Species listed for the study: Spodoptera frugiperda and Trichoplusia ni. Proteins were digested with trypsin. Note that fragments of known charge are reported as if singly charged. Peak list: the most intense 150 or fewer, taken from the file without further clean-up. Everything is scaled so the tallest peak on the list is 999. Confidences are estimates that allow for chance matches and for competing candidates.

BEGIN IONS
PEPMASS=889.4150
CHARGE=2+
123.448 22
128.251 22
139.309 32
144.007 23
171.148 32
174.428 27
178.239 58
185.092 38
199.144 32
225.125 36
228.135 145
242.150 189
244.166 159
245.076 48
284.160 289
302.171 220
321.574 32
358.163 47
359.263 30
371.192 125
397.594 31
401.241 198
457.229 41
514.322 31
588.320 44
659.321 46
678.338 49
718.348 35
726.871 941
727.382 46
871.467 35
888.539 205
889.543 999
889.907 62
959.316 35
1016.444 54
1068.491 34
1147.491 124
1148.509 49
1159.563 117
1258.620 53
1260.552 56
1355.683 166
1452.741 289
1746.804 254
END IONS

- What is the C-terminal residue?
  The residue is lysine (K).

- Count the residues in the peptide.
  Residues: 14.

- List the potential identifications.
  #1 LQEFIMNQDWNDPK, 0.99

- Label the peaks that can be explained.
  225.125,b2-NH3
242.150,b2
244.166,y2
371.192,b3
659.321,y5
1016.444,y8
1147.491,y9
1260.552,y10

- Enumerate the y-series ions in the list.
  y2, y5, y8, y9 and y10.

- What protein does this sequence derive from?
  Ribonuclease 3 (A0A2P1DM67, Spodoptera frugiperda), residues 1183 to 1196 (shared; other genes: 3).